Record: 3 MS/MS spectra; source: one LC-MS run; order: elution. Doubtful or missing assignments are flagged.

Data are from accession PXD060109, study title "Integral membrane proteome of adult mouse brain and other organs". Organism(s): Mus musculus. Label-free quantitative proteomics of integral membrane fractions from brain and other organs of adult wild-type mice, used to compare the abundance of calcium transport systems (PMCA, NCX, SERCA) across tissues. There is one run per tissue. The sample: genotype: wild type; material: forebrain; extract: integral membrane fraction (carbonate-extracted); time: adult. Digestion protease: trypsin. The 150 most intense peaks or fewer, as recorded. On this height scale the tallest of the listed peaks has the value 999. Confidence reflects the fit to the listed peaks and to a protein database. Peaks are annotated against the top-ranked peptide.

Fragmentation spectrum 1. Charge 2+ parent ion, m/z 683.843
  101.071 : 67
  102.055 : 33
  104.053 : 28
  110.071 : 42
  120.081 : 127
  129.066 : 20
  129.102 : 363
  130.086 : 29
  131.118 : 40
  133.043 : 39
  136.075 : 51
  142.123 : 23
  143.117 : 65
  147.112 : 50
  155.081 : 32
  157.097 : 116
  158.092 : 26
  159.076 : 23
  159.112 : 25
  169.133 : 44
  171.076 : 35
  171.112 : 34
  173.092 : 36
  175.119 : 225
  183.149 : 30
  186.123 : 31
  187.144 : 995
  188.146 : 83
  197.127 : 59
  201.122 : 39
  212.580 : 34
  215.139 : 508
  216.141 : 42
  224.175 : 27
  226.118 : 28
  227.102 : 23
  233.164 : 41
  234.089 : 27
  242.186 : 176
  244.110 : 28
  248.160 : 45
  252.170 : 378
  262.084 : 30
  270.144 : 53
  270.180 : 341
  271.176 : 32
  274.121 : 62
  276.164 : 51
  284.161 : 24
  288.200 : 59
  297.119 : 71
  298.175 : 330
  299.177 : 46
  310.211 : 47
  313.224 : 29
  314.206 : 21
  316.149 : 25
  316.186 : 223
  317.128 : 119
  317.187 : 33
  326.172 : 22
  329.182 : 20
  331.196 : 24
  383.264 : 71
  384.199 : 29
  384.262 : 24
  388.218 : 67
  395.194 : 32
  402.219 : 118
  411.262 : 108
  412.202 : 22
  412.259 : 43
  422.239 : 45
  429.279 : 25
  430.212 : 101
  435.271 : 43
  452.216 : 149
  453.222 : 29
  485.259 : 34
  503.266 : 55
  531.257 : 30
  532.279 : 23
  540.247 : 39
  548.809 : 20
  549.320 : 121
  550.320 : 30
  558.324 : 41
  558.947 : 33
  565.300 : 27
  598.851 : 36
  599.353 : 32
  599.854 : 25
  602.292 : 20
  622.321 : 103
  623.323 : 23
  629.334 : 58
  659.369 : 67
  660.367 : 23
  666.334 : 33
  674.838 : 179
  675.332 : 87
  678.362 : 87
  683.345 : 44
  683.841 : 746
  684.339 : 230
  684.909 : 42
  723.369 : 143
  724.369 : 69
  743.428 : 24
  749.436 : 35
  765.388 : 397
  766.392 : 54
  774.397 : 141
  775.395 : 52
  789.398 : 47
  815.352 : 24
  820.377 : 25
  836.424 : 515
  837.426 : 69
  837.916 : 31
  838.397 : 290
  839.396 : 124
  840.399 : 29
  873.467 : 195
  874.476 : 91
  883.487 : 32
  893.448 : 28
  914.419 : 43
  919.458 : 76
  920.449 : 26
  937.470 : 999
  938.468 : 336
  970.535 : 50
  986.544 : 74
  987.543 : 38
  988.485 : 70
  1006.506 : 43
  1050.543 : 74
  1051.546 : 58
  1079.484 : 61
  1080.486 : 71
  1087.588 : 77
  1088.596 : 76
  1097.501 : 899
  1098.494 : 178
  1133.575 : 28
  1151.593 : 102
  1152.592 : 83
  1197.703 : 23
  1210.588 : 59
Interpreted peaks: y1 +R = 175.119 | y2 +L = 288.200 | y3 +F = 435.271 | y4 +N = 549.320 | y5 +E = 678.362 | y6 +S = 765.388 | y7 +A = 836.424 | y8 +T = 937.470 | y9 +C(cam) = 1097.501 | y10 +I = 1210.588 | b2 +K(fo)I = 270.180 | b3 +C(cam) = 430.212 | b4 +T = 531.257 | b5 +A = 602.292 | b9 = 1079.484 | b9^2+ = 540.247 | y1-17 = 158.092 | y2-17 = 271.176 | y4-17 = 532.279 | y8-18 = 919.458 | y8-17 = 920.449 | y9-17 = 1080.486 | b2-18 = 252.170 | b3-18 = 412.202 | a1 = 129.102 | a2 = 242.186 | a3 = 402.219 | a4 = 503.266 | precursor-18^2+ = 674.838 | precursor^2+ = 683.841 | int TA-18 = 155.081 | int AS = 159.076 | int TA = 173.092 | int C(cam)T-28 = 234.089 | int C(cam)T = 262.084 | int IC(cam) = 274.121 | immonium E = 102.055 | immonium F = 120.081 | immonium C(cam) = 133.043 | y4 13C = 550.320 | precursor^2+ 13C = 684.339 | y6 13C = 766.392 | y7 13C = 837.426 | y8 13C = 938.468
Proposed peptide: K(fo)IC(cam)TASENFLR [low]; or (fo)-KIC(cam)TASENFLR [low]
Same sequence; the site is what is uncertain.

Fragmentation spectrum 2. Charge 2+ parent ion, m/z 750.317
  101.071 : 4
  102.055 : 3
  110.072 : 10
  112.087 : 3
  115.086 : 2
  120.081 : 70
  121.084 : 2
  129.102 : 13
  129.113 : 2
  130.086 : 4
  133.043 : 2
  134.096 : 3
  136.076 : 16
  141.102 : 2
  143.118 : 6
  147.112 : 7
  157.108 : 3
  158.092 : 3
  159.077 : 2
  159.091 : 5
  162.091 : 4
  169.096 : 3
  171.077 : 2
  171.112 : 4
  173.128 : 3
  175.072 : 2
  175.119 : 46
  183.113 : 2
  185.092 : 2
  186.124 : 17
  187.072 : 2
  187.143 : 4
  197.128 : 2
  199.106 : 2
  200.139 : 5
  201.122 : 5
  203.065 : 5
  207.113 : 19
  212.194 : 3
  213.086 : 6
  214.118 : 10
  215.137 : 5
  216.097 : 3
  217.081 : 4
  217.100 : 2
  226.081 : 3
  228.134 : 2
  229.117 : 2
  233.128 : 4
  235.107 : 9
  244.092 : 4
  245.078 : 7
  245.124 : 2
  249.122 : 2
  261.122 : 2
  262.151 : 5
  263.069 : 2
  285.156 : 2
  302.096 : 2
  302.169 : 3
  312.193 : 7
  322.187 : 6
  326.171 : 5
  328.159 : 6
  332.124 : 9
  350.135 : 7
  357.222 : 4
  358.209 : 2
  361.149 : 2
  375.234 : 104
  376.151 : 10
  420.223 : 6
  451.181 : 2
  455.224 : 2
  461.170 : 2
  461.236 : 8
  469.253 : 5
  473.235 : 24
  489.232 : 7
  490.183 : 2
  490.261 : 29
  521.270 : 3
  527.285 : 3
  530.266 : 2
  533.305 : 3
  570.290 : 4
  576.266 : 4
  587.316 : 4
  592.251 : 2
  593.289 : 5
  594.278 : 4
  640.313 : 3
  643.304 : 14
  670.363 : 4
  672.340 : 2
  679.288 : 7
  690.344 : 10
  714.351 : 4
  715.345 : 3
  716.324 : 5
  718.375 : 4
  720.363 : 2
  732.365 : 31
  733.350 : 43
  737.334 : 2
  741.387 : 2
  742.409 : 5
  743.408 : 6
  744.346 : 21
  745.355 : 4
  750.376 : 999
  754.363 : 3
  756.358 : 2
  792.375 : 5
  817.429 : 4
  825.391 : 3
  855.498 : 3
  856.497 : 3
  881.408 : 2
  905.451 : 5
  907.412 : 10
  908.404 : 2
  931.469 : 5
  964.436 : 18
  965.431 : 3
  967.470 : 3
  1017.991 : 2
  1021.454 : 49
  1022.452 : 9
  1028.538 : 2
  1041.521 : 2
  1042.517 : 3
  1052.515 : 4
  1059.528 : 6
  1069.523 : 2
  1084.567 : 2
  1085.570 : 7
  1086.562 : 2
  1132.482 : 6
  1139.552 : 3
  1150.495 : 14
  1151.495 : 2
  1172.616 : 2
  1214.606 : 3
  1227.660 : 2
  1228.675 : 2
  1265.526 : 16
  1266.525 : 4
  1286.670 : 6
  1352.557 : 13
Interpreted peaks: y1 +R = 175.119 | y2 +F = 322.187 | y3 +F = 469.253 | y4 +C(pam) = 643.304 | y5 +T = 744.346 | y6 +Y = 907.412 | y7 +G = 964.436 | y8 +G = 1021.454 | y9 +E = 1150.495 | y10 +D = 1265.526 | y11 +S = 1352.557 | b2 +FS = 235.107 | b3 +D = 350.135 | y1-18 = 157.108 | y1-17 = 158.092 | y9-18 = 1132.482 | b3-18 = 332.124 | b4-18 = 461.170 | a2 = 207.113 | int EGG-18 = 226.081 | int EGG = 244.092 | int DEG = 302.096 | immonium E = 102.055 | immonium R-17 = 112.087 | immonium F = 120.081 | immonium R = 129.113 | immonium Y = 136.076 | immonium F 13C = 121.084 | y5 13C = 745.355 | y7 13C = 965.431 | y8 13C = 1022.452 | y9 13C = 1151.495 | y10 13C = 1266.525
Proposed peptide: FSDEGGYTC(pam)FFR [high]

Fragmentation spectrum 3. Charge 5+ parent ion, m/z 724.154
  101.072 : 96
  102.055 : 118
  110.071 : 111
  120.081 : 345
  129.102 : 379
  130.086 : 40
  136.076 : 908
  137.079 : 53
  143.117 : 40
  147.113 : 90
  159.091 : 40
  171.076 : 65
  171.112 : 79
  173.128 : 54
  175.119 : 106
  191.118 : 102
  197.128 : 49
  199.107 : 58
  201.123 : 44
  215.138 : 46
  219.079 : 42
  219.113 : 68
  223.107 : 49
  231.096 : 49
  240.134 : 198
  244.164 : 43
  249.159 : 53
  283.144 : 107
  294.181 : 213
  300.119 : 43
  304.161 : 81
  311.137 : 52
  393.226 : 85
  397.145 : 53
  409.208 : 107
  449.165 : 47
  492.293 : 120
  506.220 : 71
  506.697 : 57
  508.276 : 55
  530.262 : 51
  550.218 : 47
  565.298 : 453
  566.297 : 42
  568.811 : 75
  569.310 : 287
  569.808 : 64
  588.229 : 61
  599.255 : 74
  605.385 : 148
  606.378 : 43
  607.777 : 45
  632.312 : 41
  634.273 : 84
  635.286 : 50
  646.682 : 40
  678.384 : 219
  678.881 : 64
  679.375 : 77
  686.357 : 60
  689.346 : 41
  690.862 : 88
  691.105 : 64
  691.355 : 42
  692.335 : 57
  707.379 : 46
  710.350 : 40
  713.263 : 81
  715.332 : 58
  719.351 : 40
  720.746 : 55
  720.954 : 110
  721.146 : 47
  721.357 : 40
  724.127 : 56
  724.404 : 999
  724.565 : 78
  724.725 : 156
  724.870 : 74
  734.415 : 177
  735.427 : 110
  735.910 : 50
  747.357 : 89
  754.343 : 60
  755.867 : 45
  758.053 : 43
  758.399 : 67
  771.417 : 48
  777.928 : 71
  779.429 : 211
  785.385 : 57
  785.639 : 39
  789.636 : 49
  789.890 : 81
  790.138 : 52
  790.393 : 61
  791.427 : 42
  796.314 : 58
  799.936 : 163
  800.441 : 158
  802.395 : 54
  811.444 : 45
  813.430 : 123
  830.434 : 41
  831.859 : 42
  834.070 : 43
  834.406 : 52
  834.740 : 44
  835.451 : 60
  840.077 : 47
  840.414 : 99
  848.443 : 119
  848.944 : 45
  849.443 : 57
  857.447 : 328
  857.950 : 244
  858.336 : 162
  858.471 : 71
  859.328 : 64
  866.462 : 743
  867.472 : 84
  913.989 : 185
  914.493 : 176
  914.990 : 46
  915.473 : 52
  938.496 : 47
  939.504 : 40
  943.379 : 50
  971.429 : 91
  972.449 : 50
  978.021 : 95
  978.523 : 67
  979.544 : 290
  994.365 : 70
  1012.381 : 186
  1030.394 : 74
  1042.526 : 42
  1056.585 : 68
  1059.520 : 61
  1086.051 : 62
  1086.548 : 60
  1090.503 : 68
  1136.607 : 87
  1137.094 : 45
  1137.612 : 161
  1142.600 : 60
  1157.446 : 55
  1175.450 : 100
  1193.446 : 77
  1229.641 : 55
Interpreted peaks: y1 +R = 175.119 | y3 +FA = 393.226 | y4 +V = 492.293 | y5 +I = 605.385 | y6 +E = 734.415 | y7 +T = 835.451 | y13^2+ = 799.936 | y14^2+ +D = 857.447 | y15^2+ +L = 913.989 | y16^2+ +Q = 978.021 | y17^2+ +E = 1042.526 | y18^2+ +S = 1086.051 | y19^3+ +T = 758.053 | b15^2+ = 831.859 | b17^3+ +QL = 635.286 | b20^3+ +DEI = 754.343 | y13-17^2+ = 791.427 | y14-18^2+ = 848.443 | precursor-17^5+ = 720.746 | immonium Q = 101.072 | immonium E = 102.055 | immonium H = 110.071 | immonium F = 120.081 | y13^2+ 13C = 800.441 | y14-18^2+ 13C = 848.944 | y14-18^2+ 13C2 = 849.443 | y14^2+ 13C = 857.950 | y15^2+ 13C = 914.493 | y15^2+ 13C2 = 914.990 | y16^2+ 13C = 978.523 | y18^2+ 13C = 1086.548
Proposed peptide: AC(cam)VVH(ox)GSDLKDM(ox)TSEQLDEILRDHTEIVFAR [very low]